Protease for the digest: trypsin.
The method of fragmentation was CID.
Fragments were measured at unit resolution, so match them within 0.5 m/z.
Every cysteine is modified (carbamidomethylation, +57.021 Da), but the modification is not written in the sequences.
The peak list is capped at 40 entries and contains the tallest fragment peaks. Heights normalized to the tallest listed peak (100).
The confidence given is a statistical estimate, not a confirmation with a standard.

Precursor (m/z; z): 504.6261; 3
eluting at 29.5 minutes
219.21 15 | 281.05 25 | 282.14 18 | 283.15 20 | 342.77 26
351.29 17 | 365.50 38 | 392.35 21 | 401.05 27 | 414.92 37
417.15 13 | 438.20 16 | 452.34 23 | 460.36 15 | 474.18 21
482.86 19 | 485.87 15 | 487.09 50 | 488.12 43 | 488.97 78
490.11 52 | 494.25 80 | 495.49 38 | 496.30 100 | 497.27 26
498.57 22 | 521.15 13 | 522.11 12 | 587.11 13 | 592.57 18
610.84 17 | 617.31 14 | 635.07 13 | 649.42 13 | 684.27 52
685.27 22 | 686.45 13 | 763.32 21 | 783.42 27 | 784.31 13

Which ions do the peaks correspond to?
521.15 y4 | 684.27 y5 | 342.77 y5++ | 783.42 y6 | 498.57 y8++ | 610.84 y10++ | 365.50 b6++ | 414.92 b7++ | 496.30 b8++ | 635.07 b10++ | 392.35 y6++ or a3 | 685.27 y5 isotope | 784.31 y6 isotope

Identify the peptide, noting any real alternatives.
YKKPVIVYNYPK
Estimated probability: 99%

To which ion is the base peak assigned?
The peak at m/z 496.30 belongs to b8++, i.e. the first 8 residues (YKKPVIVY), charge 2+.

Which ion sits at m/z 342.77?
Identity of m/z 342.77: y5++ - the last 5 residues (YNYPK), charge 2+.

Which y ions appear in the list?
y4, y5, y6, y8 and y10.

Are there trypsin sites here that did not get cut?
1 altogether: after K2.